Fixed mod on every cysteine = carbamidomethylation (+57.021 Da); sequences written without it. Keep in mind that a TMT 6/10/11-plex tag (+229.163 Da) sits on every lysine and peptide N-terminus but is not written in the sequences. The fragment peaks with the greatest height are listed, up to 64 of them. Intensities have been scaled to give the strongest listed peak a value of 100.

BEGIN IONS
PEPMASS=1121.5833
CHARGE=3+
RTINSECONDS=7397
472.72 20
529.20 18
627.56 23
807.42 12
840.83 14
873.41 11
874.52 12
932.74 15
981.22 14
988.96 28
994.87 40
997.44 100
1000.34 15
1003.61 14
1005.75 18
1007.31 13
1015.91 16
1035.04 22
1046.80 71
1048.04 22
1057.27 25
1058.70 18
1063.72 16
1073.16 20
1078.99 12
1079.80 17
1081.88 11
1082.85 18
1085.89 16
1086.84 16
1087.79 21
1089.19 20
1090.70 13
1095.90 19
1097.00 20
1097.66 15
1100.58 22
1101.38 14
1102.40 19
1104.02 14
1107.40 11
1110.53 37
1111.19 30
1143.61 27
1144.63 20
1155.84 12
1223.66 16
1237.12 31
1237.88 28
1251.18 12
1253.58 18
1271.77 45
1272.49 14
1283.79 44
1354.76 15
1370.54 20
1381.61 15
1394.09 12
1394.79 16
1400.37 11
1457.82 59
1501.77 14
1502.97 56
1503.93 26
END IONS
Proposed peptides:
1. NIHVNHIPVPVTEALEVQGPVSLNGCPDQ, 0.99
Molecular formula: C144[13C]4H237N40[15N]O46S
Precursor error: -0.3 ppm
Matched intensity: 37%
Backbone bonds with an ion: 11 of 28
Protein: Laminin subunit alpha-3 (LAMA3, Q16787)
Organism: Homo sapiens
Residues the ladder does not order: N1-N5, P8-V9, P10-L15, G19-V21, S22-N24, G25-C26, P27-Q29
Ions assigned:
y11+ 1143.61
y13+ +VQ 1370.54
b5+ 807.42
b6++ +H 472.72
b7++ +I 529.20
b9+ +PV 1253.58
b9++ 627.56
b15++ 932.74
b16++ +E 997.44
b17++ +V 1046.80
b18++ +Q 1110.53
b21++ +GPV 1237.12
b24++ +SLN 1394.09
b26++ +GC 1502.97
y12+ or b22-H2O++ 1271.77
y11+ 13C 1144.63

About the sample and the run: Species: Homo sapiens. Digestion protease: trypsin. Note that the data were acquired on Orbitrap Fusion Lumos with CID fragmentation. Low-resolution MS/MS; allow 0.5 m/z on fragment masses.